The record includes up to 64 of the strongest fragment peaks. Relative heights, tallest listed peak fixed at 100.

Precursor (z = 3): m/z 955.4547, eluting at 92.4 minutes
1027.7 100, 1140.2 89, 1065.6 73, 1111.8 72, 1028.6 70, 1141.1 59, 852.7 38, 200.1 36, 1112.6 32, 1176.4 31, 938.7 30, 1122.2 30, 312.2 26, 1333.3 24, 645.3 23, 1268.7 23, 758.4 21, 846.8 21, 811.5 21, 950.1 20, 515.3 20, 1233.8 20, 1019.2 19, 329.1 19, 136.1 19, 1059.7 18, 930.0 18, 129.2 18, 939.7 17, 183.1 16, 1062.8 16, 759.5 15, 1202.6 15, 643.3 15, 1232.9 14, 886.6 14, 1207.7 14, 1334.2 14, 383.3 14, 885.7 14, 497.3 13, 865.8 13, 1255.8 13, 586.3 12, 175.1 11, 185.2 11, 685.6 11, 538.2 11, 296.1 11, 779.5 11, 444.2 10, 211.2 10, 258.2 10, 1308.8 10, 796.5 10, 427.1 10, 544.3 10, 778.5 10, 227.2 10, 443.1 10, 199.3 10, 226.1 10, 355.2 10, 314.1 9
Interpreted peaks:
y1 175.1
b2 200.1
y2 312.2
b3 329.1
y3 443.1
b5-H2O 497.3
b5 515.3
y4 544.3
b6 586.3
b7 643.3
y5 645.3
y19+++ 685.6
y6 758.4
y14++ 778.5
b17++ 796.5
b9 811.5
y19++ 1027.7
y21++ 1111.8
y22++ 1140.2
y10 1202.6
y25++ 1268.7
y26++ 1333.3
Top candidate: AQEADAGPAPWASGPNAACELVLTTMHR (99%)
Calculated monoisotopic mass: 2863.3381 Da
Intensity explained: 42%
Cleavages seen: 15 of 27
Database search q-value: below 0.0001
Source protein: Rab11 family-interacting protein 5 (Rab11fip5, Q8R361)
Taxon: Mus musculus
Measured neutral mass: 2863.342 Da
Stretches of unproven order: A1-Q2, A4-D5, P8-A9, P10-G14, P15-A17, C19-V22

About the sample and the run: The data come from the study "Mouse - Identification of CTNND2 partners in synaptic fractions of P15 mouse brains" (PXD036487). Material from Mus musculus was analysed. The sample: strain: Swiss; material: brain synaptic membrane fraction; time: postnatal day 15. Protease: trypsin. Instrument used: Orbitrap Fusion. Fragmentation used: HCD. The fragment scans are low resolution (about ±0.5 m/z).